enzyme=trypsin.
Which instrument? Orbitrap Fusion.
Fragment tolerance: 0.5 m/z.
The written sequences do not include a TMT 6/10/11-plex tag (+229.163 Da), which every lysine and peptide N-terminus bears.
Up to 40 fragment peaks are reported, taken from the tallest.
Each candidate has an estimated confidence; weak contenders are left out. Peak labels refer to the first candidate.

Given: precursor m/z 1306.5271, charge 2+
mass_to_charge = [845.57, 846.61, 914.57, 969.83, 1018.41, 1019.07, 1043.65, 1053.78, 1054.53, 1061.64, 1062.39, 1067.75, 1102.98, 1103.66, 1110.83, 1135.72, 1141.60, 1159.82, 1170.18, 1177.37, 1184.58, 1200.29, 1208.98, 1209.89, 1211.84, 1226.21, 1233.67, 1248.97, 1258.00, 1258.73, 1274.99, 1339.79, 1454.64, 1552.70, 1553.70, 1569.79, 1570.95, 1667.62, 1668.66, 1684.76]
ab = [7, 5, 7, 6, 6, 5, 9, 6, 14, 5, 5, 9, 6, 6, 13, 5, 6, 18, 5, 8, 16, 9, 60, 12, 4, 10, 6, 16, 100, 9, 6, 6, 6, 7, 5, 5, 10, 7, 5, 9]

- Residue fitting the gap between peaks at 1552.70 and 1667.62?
  The distance between the peaks is 114.92, which fits the residue mass of aspartate (D), 115.03.

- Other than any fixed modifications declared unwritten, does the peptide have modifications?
  Yes, the following: phosphorylation on S4, phosphorylation on S6 and oxidation on M11.

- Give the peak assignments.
  845.57	b(3)
1141.60	b(5)
1552.70	b(8)
1667.62	b(9)
1067.75	b(13)++
1159.82	b(15)++
914.57	b(4)-H3PO4
1043.65	b(5)-H3PO4
1339.79	b(7)-H3PO4
1454.64	b(8)-H3PO4
1569.79	b(9)-H3PO4
1684.76	b(10)-H3PO4
1018.41	b(13)-H3PO4++
1110.83	b(15)-H3PO4++
1258.00	parent-H3PO4++
1553.70	b(8) isotope
1668.66	b(9) isotope

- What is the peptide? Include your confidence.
  KEES[Phospho]ES[Phospho]EDDDM[Oxidation]GFALFE (prob. 99%)